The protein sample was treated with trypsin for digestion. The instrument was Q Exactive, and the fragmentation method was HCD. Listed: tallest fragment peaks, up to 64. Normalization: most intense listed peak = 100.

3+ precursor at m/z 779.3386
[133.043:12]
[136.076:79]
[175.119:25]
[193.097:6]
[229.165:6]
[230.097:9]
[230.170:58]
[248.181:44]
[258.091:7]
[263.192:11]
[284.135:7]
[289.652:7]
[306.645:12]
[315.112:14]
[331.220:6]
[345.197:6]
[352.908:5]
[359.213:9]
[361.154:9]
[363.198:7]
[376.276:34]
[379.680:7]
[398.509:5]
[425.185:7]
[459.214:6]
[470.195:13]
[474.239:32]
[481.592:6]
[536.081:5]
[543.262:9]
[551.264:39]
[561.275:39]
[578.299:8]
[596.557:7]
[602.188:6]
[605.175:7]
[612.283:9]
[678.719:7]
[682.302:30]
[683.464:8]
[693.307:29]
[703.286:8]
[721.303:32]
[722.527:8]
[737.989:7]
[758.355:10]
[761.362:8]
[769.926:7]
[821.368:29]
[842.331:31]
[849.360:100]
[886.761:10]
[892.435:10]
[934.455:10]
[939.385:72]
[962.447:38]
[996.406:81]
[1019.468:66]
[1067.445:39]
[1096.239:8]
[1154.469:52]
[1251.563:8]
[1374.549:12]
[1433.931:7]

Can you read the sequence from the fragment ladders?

The neutral mass calculated from the precursor m/z 779.3386 and charge 3+ is 2334.994 Da.

From the C-terminus, the y series, with water plus one proton (19.018) as its origin:
y1 175.119: +156.101 = R
y3 363.198: +188.079 = a mass that would fit G + M, or S + T
y5 551.264: +188.066 = a mass that would fit G + M, or S + T
y6 682.302: +131.038 = M
y7 842.331: +160.029 = C(+57.02)
y8 939.385: +97.054 = P
y9 996.406: +57.021 = G
y10 1067.445: +71.039 = A
y11 1154.469: +87.024 = S
y13 1374.549: +220.080 = a mass that would fit G + Y
Going from the last y ion to the whole peptide (MH+): 961.45 = an unassigned stretch

Here is the b series, read from the N-terminus and starting from a proton (1.007):
b1 359.213: +358.206 = E with the terminal +229.16
b2 474.239: +115.026 = D
b3 561.275: +87.036 = S
b4 721.303: +160.028 = C(+57.02)
b5 849.360: +128.057 = Q
b6 962.447: +113.087 = L/I
b7 1019.468: +57.021 = G

Between the cleavages of b 1019.468 and y 1154.469, by the precursor mass: 163.07 = Y

Combined: (+229.16)-EDSC(+57.02)QLGYSAGPC(+57.02)M[188.066 Da][188.079 Da]R. These steps give only the mass of each gap. Each L may be isoleucine.

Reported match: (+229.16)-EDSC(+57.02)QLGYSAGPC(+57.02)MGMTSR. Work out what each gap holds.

188.066 = GM (calculated 188.062)
188.079 = TS (calculated 188.080)
The whole peptide comes to 2334.990 Da, against 2334.994 measured.

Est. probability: 99%
Peak identities:
* 849.360 = b5
* 996.406 = y9
* 136.076 = immonium Y
* 939.385 = y8
* 1019.468 = b7
* 230.170 = cleaved tag
* 1154.469 = y11
* 561.275 = b3
* 1067.445 = y10
* 551.264 = y5
* 962.447 = b6
* 474.239 = b2
* 721.303 = b4
* 842.331 = y7
* 682.302 = y6
* 693.307 = a4
* 821.368 = a5
* 175.119 = y1
* 315.112 = int GPC(+57.02)
* 470.195 = y8 2+
* 1374.549 = y13
* 133.043 = immonium C(cam)
* 934.455 = a6
* 230.097 = int PC(+57.02)-CO
* 359.213 = b1
* 543.262 = b3-H2O
* 703.286 = b4-H2O
* 363.198 = y3
* 258.091 = int PC(+57.02)
* 331.220 = a1